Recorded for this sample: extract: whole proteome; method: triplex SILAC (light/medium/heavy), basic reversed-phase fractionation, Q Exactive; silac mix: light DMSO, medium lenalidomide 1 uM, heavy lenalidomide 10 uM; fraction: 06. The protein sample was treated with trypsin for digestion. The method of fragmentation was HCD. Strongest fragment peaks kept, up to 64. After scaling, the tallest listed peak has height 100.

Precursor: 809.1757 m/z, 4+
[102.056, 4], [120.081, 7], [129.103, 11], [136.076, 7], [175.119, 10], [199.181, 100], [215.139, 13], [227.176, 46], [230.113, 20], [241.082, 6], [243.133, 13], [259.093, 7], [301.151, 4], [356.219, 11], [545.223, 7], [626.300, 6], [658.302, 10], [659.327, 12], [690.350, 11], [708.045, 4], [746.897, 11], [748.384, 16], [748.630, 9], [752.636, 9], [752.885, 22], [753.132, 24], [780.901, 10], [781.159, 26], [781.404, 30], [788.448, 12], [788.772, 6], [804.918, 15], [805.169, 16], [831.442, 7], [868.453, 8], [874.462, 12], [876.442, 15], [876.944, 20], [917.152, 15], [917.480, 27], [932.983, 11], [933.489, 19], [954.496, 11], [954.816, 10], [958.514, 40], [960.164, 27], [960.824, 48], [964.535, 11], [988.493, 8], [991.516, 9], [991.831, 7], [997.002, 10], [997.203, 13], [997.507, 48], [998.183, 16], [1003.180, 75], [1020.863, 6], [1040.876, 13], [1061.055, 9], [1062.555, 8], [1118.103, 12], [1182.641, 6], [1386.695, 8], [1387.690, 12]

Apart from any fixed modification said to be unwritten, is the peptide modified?
No.

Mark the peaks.
175.119: y1+ +R, 626.300: y9++, 690.350: y10++ +K, 746.897: y11++ +L, 876.442: y13++ +MQ, 932.983: y14++ +L, 997.002: y15++ +Q, 1061.055: y16++ +K, 917.152: y21+++, 960.164: y22+++ +E, 1003.180: y23+++ +E, 752.636: y23++++, 1040.876: y24+++ +L, 780.901: y24++++, 227.176: b2+ +LL, 356.219: b3+ +E, 988.493: y15-NH3++, 199.181: a2+, 804.918: p-NH3++++, 102.056: imm(E), 136.076: imm(Y), 752.885: y23++++ isotope, 753.132: y23++++ 2nd isotope, 781.159: y24++++ isotope, 781.404: y24++++ 2nd isotope, 805.169: p-NH3++++ isotope, 876.944: y13++ isotope, 917.480: y21+++ isotope, 933.489: y14++ isotope

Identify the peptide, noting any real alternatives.
LLEEEEEKLKQLMQLKEEQERYIER
How sure: 99%
Likely co-fragmented peptide: TQADELPAC(cam)LLSAAR, charge 2, m/z 808.41; its peaks: 230.113: b2+, 301.151: b3+, 545.223: b5+, 658.302: b6+, 958.514: y9+